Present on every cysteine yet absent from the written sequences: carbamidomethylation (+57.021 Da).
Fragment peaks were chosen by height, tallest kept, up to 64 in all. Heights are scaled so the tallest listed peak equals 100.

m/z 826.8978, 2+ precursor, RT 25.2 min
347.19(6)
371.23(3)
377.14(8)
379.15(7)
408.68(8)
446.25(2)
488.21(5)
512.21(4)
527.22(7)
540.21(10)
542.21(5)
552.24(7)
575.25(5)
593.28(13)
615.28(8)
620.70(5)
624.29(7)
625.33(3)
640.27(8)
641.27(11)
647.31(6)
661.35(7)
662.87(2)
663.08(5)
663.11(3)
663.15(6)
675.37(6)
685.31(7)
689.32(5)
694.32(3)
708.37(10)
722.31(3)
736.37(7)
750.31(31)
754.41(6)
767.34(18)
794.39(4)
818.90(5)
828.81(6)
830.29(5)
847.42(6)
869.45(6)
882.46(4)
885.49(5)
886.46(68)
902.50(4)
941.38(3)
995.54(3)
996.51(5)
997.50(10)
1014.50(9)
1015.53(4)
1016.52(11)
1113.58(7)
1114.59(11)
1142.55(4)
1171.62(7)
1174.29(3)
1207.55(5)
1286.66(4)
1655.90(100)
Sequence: FNDYVQPNTQVAEK (99%)
Theoretical neutral mass: 1651.7842 Da
Explained intensity: 34%
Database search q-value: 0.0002
Species: Caulobacter vibrioides
Precursor neutral mass: 1651.781 Da
Specificity: one end was not made by the enzyme
Order not shown by the fragments: F1-D3, P7-N8, T9-Q10, A12-K14
Ions assigned: 347.19 = y3 | 377.14 = b3 | 446.25 = y4 | 540.21 = b4 | 675.37 = y6 | 750.31 = b6-17 | 767.34 = b6 | 869.45 = y8-17 | 886.46 = y8 | 996.51 = y9-18 | 997.50 = y9-17 | 1014.50 = y9 | 1113.58 = y10 | 1207.55 = b10

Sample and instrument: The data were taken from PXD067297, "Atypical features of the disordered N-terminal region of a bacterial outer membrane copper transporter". The analysed material came from Caulobacter vibrioides NA1000. Sample details: strain: NA1000; medium: PYE. The digestion used trypsin. Instrument of acquisition: timsTOF Pro.